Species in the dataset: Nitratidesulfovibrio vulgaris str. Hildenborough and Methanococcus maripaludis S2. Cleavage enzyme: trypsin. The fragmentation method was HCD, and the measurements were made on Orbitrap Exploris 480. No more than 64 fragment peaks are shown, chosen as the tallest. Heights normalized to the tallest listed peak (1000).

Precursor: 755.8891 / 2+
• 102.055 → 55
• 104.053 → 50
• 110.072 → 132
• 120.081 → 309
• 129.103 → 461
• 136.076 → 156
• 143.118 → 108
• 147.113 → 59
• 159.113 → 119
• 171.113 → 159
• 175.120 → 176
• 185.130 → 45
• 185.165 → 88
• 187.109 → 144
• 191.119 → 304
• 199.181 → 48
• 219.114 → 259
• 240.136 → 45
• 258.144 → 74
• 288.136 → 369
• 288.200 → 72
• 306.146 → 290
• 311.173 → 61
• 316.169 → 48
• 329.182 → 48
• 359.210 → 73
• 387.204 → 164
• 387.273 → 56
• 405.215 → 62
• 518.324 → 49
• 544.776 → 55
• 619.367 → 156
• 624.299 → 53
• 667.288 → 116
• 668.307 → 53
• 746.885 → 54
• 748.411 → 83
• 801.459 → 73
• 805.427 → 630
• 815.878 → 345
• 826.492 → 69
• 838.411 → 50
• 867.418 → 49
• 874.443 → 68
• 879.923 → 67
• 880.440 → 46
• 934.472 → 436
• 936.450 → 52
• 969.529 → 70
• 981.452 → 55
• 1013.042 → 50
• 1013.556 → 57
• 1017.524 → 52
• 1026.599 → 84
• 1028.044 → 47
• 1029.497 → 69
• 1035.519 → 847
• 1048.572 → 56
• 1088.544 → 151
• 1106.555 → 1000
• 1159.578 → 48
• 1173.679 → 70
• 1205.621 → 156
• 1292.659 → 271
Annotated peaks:
- 175.12: y1+
- 387.27: y3+
- 619.37: y5+
- 748.41: y6+
- 805.43: y7+
- 934.47: y8+
- 1035.52: y9+
- 1106.56: y10+
- 1205.62: y11+
- 1292.66: y12+
- 219.11: b2+
- 306.15: b3+
- 405.22: b4+
- 1088.54: y10-H2O+
- 544.78: y10-H2O++
- 288.14: b3-H2O+
- 387.20: b4-H2O+
- 191.12: a2+
- 746.89: precursor-H2O++
- 143.12: int(VA-CO)
- 159.11: int(SV-CO)
- 171.11: int(VA)
- 187.11: int(SV)
- 240.14: int(SVA-H2O)
- 258.14: int(SVA)
- 102.06: Imm-E
- 104.05: Imm-M
- 120.08: Imm-F
Sequence: AFSVATEGETMVLR
Est. probability: 0.99
Modifications: none; Precursor error: +9.2 ppm; Bonds covered: 10 of 13; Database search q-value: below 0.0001; From protein: DUF4390 domain-containing protein (Dvul_0437, A0A0H3A5X5); Residues: 46-59; Order taken from the database: A1-F2, T10-M11, V12-L13